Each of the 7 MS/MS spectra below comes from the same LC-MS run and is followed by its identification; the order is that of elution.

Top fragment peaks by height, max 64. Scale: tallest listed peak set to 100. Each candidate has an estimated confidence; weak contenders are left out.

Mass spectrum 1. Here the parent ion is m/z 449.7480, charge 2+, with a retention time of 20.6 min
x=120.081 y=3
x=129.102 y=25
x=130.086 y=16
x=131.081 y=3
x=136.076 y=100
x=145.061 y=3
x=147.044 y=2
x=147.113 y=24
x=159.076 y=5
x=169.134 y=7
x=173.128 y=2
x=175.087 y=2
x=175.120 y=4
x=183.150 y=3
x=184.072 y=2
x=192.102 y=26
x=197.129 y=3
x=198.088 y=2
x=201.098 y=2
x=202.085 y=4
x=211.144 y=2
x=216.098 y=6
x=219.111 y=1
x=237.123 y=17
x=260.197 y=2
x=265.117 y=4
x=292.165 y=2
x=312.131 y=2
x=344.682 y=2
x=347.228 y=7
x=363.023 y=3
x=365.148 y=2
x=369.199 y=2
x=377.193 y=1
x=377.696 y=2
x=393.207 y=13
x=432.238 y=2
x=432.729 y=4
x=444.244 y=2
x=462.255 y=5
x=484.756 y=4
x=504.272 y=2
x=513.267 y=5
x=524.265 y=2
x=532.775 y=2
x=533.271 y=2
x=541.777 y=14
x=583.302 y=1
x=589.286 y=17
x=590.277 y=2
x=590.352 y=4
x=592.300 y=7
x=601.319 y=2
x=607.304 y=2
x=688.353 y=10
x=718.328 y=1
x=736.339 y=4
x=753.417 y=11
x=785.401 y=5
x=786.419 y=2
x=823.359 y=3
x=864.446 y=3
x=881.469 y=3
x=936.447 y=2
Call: LPVGYHGR
Conf.: secure, 99%
Mods: none | Monoisotopic mass: 897.4821 Da | Cleavages seen: 5 of 7 | Organism: Dicentrarchus labrax
Peak assignments: immonium Y at 136.076; y1 at 175.120; a2 at 183.150; b2 at 211.144; y6 2+ at 344.682; y3 at 369.199; y7 2+ at 393.207; y5 at 589.286; y6 at 688.353; y7 at 785.401

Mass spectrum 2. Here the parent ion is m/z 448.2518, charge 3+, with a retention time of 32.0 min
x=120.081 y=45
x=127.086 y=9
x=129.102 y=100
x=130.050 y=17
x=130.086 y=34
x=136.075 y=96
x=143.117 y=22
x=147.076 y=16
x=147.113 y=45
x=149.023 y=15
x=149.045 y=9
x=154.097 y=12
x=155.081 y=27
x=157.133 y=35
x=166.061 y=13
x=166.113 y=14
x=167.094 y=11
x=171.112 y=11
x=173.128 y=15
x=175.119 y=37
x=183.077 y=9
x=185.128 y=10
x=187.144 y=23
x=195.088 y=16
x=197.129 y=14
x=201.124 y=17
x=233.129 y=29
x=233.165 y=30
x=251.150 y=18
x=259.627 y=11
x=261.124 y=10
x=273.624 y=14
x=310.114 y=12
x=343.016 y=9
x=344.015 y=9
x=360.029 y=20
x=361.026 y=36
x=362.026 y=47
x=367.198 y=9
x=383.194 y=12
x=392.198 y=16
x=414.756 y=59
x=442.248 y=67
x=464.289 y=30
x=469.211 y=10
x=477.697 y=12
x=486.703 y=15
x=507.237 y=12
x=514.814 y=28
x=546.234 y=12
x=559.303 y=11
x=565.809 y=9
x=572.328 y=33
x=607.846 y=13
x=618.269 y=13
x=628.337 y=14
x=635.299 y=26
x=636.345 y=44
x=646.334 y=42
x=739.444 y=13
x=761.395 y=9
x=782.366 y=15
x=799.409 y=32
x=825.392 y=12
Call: QADTVGLVVERR
Conf.: secure, 99%
Mods: none | Monoisotopic mass: 1341.7365 Da | Cleavages seen: 7 of 11 | Organism: Dicentrarchus labrax
Peak assignments: y2 2+ at 166.113; y1 at 175.119; b2-NH3 at 183.077; y7 2+ at 414.756; parent-H2O 3+ at 442.248; y8 2+ at 464.289; y9 2+ at 514.814; y10 2+ at 572.328; y11 2+ at 607.846

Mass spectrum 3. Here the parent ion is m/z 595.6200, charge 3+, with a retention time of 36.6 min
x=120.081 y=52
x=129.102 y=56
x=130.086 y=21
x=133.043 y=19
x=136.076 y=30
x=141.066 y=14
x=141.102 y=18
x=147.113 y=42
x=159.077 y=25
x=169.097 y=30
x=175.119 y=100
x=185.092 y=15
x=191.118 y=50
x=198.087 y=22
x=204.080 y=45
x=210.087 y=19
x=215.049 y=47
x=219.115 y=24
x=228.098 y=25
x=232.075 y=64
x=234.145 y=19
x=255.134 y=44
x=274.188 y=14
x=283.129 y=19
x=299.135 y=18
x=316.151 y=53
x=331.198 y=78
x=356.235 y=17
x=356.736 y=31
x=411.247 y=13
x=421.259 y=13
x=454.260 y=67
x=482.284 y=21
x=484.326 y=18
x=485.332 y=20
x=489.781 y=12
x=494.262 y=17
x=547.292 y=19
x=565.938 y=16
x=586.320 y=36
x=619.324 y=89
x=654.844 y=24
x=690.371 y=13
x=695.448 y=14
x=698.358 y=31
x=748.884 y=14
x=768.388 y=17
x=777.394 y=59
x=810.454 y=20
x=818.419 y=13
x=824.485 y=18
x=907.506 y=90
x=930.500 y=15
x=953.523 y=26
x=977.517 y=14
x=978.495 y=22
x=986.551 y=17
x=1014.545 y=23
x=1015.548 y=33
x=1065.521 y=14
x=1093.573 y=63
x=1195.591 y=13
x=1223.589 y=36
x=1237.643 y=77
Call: AC[Carbamidomethyl]GTSAPYMRPVYPSK
Conf.: secure, 99%
Mods: carbamidomethylation on C2 | Monoisotopic mass: 1783.8386 Da | Cleavages seen: 10 of 15
Peak assignments: y1-H2O at 129.102; y1-NH3 at 130.086; immonium C(cam) at 133.043; immonium Y at 136.076; y1 at 147.113; a2 at 204.080; b2 at 232.075; y2 at 234.145; y3 at 331.198; y4 at 494.262; y10 2+ at 619.324; y11 2+ at 654.844; y12 2+ at 698.358; y13 2+ at 748.884; y14-H2O 2+ at 768.388; y14 2+ at 777.394; y8 at 977.517; y10 at 1237.643

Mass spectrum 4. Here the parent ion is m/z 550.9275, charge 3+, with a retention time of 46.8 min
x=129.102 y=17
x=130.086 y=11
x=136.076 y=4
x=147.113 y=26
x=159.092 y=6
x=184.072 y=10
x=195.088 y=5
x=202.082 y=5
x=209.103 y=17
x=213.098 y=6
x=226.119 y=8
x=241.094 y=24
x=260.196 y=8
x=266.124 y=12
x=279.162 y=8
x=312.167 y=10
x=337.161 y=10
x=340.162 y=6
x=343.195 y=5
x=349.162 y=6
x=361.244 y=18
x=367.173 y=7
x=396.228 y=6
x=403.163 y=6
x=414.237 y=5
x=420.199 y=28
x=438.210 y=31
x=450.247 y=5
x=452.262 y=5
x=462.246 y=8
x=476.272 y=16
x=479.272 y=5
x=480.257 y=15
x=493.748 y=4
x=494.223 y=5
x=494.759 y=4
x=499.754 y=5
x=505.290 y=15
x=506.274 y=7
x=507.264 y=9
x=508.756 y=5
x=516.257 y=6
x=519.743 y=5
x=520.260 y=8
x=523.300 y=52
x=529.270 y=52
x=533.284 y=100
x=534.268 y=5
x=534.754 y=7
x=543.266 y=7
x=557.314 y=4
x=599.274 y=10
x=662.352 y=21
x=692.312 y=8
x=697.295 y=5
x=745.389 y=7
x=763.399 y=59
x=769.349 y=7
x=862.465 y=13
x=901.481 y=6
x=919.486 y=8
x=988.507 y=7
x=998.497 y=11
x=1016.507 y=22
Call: IGPWC[Carbamidomethyl]YTTDPERR
Conf.: probable, 90%
Mods: carbamidomethylation on C5 | Monoisotopic mass: 1649.7620 Da | Cleavages seen: 4 of 12 | Organism: Dicentrarchus labrax
Peak assignments: immonium Y at 136.076; immonium W at 159.092; y4 2+ at 279.162; y4 at 557.314; y9 2+ at 599.274; y10 2+ at 692.312; y12 2+ at 769.349

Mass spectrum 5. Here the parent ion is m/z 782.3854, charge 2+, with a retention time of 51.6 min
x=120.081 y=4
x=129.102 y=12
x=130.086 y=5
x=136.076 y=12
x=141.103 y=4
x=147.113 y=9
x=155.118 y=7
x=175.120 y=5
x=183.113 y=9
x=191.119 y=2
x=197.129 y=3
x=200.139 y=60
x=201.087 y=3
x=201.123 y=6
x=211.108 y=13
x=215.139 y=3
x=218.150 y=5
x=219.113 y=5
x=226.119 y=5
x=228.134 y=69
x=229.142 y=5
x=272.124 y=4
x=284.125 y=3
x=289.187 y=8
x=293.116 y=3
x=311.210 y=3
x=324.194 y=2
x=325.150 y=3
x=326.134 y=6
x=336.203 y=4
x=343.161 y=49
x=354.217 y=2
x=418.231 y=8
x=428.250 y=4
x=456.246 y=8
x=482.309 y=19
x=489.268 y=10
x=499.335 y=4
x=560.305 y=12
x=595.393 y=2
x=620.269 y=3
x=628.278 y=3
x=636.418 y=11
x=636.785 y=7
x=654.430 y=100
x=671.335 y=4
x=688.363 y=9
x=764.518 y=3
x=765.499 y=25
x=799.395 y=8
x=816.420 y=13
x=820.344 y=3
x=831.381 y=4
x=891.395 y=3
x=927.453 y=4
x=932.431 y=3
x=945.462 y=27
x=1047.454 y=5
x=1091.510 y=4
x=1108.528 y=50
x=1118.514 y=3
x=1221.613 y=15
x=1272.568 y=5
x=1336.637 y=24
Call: NLDIYEQQAAEAAK
Conf.: secure, 99%
Mods: none | Monoisotopic mass: 1562.7577 Da | Cleavages seen: 12 of 13 | Organism: Dicentrarchus labrax
Peak assignments: y1-H2O at 129.102; y1-NH3 at 130.086; immonium Y at 136.076; y1 at 147.113; a2 at 200.139; internal-AE at 201.087; y2-NH3 at 201.123; b2-NH3 at 211.108; y2 at 218.150; b2 at 228.134; internal-AAE at 272.124; y3 at 289.187; internal-YE at 293.116; b3-H2O at 325.150; b3-NH3 at 326.134; b3 at 343.161; y4 at 418.231; a4 at 428.250; b4 at 456.246; y5 at 489.268; y6 at 560.305; y7-NH3 at 671.335; y7 at 688.363; y8-NH3 at 799.395; y8 at 816.420; y9-H2O at 927.453; y9 at 945.462; y10-NH3 at 1091.510; y10 at 1108.528; y11 at 1221.613; y12 at 1336.637

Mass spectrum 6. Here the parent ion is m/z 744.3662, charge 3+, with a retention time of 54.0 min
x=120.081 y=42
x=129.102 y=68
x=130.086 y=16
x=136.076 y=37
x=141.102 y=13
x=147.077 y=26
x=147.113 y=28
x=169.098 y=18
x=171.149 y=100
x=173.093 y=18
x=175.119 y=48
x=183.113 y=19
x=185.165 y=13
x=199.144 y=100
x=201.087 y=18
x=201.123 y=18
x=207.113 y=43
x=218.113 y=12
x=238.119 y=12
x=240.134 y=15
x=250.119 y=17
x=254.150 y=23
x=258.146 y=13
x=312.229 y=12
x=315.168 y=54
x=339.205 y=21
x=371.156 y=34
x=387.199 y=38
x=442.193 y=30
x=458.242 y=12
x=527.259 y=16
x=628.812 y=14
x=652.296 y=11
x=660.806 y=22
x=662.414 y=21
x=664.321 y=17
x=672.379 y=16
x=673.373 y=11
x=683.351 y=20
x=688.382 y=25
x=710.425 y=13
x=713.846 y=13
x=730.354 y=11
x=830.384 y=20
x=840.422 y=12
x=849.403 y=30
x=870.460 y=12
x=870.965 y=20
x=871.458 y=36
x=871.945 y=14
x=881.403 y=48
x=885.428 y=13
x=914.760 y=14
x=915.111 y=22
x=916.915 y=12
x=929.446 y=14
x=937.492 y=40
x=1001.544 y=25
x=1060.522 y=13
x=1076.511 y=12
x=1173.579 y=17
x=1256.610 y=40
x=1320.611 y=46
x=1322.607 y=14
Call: VVISAPSADAPM[Oxidation]FVM[Oxidation]GVNHEK
Conf.: secure, 99%
Mods: oxidation on M12 and oxidation on M15 | Monoisotopic mass: 2230.0762 Da | Cleavages seen: 11 of 20
Peak assignments: immonium F at 120.081; y1-H2O at 129.102; y1-NH3 at 130.086; y1 at 147.113; a2 at 171.149; b2 at 199.144; y3 2+ at 207.113; y2-H2O at 258.146; b3 at 312.229; internal-PSAD at 371.156; internal-PSADA at 442.193; y4 at 527.259; y11-CH4SO 2+ at 628.812; y11-NH3 2+ at 652.296; y11 2+ at 660.806; y6 at 683.351; y7 at 830.384; y16-CH4SO 2+ at 849.403; y16 2+ at 881.403; y17 2+ at 916.915; y8 at 929.446; y11-CH4SO at 1256.610; y11 at 1320.611

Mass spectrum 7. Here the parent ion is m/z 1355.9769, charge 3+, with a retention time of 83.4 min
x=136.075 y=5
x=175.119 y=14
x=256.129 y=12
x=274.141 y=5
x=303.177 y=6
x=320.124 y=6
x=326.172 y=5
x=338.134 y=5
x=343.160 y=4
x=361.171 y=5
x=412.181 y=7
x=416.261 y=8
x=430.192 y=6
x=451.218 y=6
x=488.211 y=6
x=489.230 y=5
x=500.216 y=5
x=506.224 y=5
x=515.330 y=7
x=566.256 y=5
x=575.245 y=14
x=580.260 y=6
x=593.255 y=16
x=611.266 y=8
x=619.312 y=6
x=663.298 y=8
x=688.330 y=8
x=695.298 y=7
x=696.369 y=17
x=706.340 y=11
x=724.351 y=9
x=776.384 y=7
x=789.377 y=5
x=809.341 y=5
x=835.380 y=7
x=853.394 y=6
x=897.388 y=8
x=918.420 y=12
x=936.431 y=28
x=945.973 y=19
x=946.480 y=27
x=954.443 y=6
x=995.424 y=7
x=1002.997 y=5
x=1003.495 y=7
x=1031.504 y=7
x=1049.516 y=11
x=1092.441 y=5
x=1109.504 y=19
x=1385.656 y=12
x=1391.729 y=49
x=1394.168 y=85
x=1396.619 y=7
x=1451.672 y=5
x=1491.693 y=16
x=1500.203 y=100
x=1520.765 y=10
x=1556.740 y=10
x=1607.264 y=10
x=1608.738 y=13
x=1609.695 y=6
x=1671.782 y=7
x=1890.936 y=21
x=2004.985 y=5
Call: SSVSSYLETIPDPQQENWNPC[Carbamidomethyl]LEPGKYSNTEVLQR
Conf.: secure, 99%
Mods: carbamidomethylation on C21 | Monoisotopic mass: 4064.9062 Da | Cleavages seen: 17 of 34 | Organism: Dicentrarchus labrax
Peak assignments: immonium Y at 136.075; y1 at 175.119; b3-H2O at 256.129; b3 at 274.141; y2 at 303.177; internal-SSY-H2O at 320.124; internal-IPD at 326.172; internal-SSY at 338.134; b4-H2O at 343.160; b4 at 361.171; y3 at 416.261; b5-H2O at 430.192; internal-SSYL at 451.218; internal-PC[Carbamidomethyl]LE at 500.216; y4 at 515.330; internal-PDPQQ at 566.256; b6-H2O at 593.255; b6 at 611.266; internal-PDPQQE at 695.298; y12 2+ at 696.369; b7-H2O at 706.340; b7 at 724.351; b8-H2O at 835.380; b8 at 853.394; b9-H2O at 936.431; y16 2+ at 945.973; y16 2+ iso1 at 946.480; b9 at 954.443; y17 2+ at 1002.997; y17 2+ iso1 at 1003.495; b10-H2O at 1049.516; y23-NH3 2+ at 1385.656; y12 at 1391.729; y23 2+ at 1394.168; y24 2+ at 1451.672; y25-NH3 2+ at 1491.693; y25 2+ at 1500.203; y13 at 1520.765; y26 2+ at 1556.740; y27 2+ at 1607.264; y28 2+ at 1671.782; y16 at 1890.936; y17 at 2004.985

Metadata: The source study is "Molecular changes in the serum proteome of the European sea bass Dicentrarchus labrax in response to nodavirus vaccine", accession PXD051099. Origin (species): Dicentrarchus labrax. The study characterises the serum proteome of European sea bass by shotgun proteomics and compares serum from fish vaccinated against red-spotted grouper nervous necrosis nodavirus (RGNNV) with serum from unvaccinated fish. Conditions of this sample: material: blood serum. Digestion: trypsin. Mass spectrometer: Orbitrap Exploris 480.